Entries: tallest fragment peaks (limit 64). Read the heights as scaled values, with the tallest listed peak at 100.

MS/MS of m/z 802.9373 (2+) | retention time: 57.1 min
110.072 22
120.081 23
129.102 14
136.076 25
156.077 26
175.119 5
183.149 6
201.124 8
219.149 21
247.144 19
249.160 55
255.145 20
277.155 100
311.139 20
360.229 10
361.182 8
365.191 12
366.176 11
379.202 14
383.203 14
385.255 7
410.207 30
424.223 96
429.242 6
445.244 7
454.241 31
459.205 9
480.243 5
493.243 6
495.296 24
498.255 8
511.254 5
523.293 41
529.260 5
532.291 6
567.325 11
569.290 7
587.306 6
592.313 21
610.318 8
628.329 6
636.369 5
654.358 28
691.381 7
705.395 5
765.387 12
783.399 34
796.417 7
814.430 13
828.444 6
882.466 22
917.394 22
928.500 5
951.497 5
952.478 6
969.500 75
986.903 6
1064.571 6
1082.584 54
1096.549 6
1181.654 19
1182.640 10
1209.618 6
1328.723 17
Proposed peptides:
1. IYFVISVESLAQVH (confidence 0.99)
Modified residues: none; Molecular formula: C76H117N17O21; Calculated mass: 1603.8610 Da; Bonds covered: 12 of 13; Precursor neutral mass: 1603.860 Da
Matched peaks: b2+ (277.16); b3+ (424.22); y9+ (969.50); a2+ (249.16); y10+ (1082.58); b4+ (523.29); y7+ (783.40); y4+ (454.24); internal YFV (410.21); y6+ (654.36); y1+ (156.08); immonium Y (136.08); a4+ (495.30); immonium F (120.08); y8+ (882.47); immonium H (110.07); internal FV-CO (219.15); y2+ (255.15); internal YF (311.14); y11+ (1181.65); internal FV (247.14); y12+ (1328.72); y3+ (383.20); y3-H2O+ (365.19); y7-H2O+ (765.39); y5+ (567.33); y3-NH3+ (366.18); internal FVI (360.23); internal IS (201.12); y9-NH3+ (952.48); y10-H2O+ (1064.57); b6-H2O+ (705.40); y9-H2O+ (951.50)

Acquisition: Sample source (organism): Homo sapiens. Fragmentation | HCD.